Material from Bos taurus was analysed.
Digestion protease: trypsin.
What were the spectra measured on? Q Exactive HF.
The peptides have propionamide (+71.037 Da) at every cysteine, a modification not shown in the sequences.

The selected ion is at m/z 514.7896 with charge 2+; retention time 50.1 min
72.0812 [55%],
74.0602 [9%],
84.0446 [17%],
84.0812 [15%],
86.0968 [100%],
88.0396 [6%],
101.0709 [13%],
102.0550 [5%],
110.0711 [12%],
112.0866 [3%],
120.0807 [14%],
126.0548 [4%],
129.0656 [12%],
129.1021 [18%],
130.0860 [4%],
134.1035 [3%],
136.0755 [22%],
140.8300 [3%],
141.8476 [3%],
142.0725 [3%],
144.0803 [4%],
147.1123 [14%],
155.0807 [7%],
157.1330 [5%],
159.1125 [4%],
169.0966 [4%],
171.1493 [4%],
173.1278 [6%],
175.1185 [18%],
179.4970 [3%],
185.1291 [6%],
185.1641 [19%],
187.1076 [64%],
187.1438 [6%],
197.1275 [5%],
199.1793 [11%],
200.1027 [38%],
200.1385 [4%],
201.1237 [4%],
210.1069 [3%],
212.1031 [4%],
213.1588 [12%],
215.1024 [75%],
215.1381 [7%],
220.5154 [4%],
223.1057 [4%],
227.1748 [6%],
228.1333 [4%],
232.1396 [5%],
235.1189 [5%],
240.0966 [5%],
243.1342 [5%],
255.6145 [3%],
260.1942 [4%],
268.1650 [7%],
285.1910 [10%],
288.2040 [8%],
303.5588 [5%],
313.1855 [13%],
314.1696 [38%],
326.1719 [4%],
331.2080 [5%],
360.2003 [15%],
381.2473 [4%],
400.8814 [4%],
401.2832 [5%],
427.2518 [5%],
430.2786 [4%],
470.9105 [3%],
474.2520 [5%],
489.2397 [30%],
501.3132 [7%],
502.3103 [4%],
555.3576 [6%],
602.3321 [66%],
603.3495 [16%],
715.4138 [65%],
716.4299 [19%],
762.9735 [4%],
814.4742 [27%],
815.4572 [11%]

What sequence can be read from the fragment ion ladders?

The precursor sits at m/z 514.7896 with charge 2+, so the neutral mass is 1027.565 Da.

y series, read from the C-terminus, starting from water plus a proton (19.018):
y1 175.1185: +156.1007 = R
y2 232.1396: +57.0211 = G
y3 360.2003: +128.0607 = Q
y4 489.2397: +129.0394 = E
y6 715.4138: +226.1741 = perhaps L/I + L/I
y7 814.4742: +99.0604 = V
Step from the final y ion to the whole peptide (MH+): 214.10 = a gap consistent with D + V

The b ladder begins at 1.007 (a proton) and is read from the N-terminus:
b2 215.1024: +214.0951 = a gap consistent with D + V
b3 314.1696: +99.0672 = V
b4 427.2518: +113.0822 = L/I

Across the two ladders, b 427.2518 to the complement of y 489.2397: 113.09 = L/I

These singly charged ions give only part of the sequence: <214.0951>VLLEQGR. L is written for L/I.

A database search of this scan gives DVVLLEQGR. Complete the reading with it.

DV accounts for the 214.0951 gap (calc. 214.095).
Its calculated mass is 1027.566 Da, and the precursor gives 1027.565.

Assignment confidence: confident
Assigned peaks: {"175.1185": "y1 +R", "232.1396": "y2 +G", "360.2003": "y3 +Q", "489.2397": "y4 +E", "715.4138": "y6 +LL", "814.4742": "y7 +V", "215.1024": "b2 +DV", "314.1696": "b3 +V", "427.2518": "b4 +L", "88.0396": "a1", "187.1076": "a2", "185.1641": "internal VL-CO", "199.1793": "internal LL-CO", "213.1588": "internal VL", "215.1381": "internal LE-CO", "227.1748": "internal LL", "243.1342": "internal LE", "72.0812": "imm V", "84.0446": "imm E-H2O", "86.0968": "imm L/I", "101.0709": "imm Q", "102.0550": "imm E", "112.0866": "imm R-NH3"}
Probable co-eluting peptide: GAALITAVGVR (2+, m/z 514.32): b2 129.0656, b3 200.1027, b4 313.1855, y3 331.2080, y4 430.2786, y5 501.3132